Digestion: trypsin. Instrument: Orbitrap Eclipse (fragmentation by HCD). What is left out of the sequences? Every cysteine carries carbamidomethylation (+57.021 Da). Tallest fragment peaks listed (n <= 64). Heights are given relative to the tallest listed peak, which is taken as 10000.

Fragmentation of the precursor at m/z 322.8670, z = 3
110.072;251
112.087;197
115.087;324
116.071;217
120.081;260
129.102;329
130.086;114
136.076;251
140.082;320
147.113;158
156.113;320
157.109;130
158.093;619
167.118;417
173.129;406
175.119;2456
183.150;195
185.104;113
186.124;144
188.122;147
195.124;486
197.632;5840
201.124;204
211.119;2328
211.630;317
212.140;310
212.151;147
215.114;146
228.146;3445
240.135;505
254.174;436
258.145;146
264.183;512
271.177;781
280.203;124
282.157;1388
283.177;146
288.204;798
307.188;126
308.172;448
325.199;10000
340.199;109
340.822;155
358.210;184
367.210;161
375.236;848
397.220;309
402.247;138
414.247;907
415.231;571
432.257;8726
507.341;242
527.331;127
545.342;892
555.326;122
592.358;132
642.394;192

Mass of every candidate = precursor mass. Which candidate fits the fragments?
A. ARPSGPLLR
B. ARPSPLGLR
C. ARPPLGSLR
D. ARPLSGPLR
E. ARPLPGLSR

C = ARPPLGSLR. Matched b and y ions by option: 6 for A, 6 for B, 12 for C, 6 for D and 8 for E.

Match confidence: 0.99
Assigned peaks:
325.199 → b3
432.257 → y4
228.146 → b2
175.119 → y1
211.119 → b2-NH3
414.247 → y4-H2O
545.342 → y5
375.236 → y3
288.204 → y2
271.177 → y2-NH3
158.093 → y1-NH3
415.231 → y4-NH3
240.135 → internal LGS-H2O
308.172 → b3-NH3
173.129 → internal SL-CO
211.630 → b4²⁺
201.124 → internal SL
112.087 → Imm-R-NH3
642.394 → y6
358.210 → y3-NH3
188.122 → y3²⁺
258.145 → internal LGS
592.358 → b6
157.109 → y1-H2O
527.331 → y5-H2O
307.188 → b3-H2O
340.199 → b7²⁺